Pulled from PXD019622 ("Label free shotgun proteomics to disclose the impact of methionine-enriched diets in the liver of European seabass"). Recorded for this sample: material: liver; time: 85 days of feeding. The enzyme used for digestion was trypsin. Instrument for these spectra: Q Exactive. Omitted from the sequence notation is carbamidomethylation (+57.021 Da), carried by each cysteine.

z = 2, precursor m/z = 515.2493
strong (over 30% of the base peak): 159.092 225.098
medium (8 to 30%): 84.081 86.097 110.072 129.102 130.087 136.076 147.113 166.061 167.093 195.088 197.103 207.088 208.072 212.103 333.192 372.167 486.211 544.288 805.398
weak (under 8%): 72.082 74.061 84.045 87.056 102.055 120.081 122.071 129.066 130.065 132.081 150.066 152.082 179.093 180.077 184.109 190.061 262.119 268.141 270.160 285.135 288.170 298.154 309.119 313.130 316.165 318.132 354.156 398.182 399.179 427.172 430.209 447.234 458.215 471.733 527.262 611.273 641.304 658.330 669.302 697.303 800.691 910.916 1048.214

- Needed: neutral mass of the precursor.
  The value is 1028.484 Da, the product of (m/z − 1.00728) and 2.

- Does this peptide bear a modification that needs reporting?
  No, none.

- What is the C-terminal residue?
  K (lysine).

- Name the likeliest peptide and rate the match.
  SHFNPNWK
Reliability: secure, 99%
Other possibilities: nothing close

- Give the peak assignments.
  Imm-K-NH3 (84.081) | Imm-N (87.056) | Imm-H (110.072) | Imm-F (120.081) | y1-H2O+ (129.102) | y1-NH3+ (130.087) | y1+ (147.113) | Imm-W (159.092) | internal NP-CO (184.109) | a2+ (197.103) | b2-H2O+ (207.088) | internal NP (212.103) | b2+ (225.098) | internal FN (262.119) | internal HF (285.135) | y2-NH3+ (316.165) | y2+ (333.192) | b3-H2O+ (354.156) | b3+ (372.167) | internal PNW (398.182) | internal HFN (399.179) | y3-NH3+ (430.209) | y3+ (447.234) | a4+ (458.215) | y7++ (471.733) | b4+ (486.211) | y4-NH3+ (527.262) | y4+ (544.288) | y5-NH3+ (641.304) | y5+ (658.330) | b6+ (697.303) | y6+ (805.398)

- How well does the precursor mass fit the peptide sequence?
  Theoretical m/z = 515.2487, thus error = +1.2 ppm.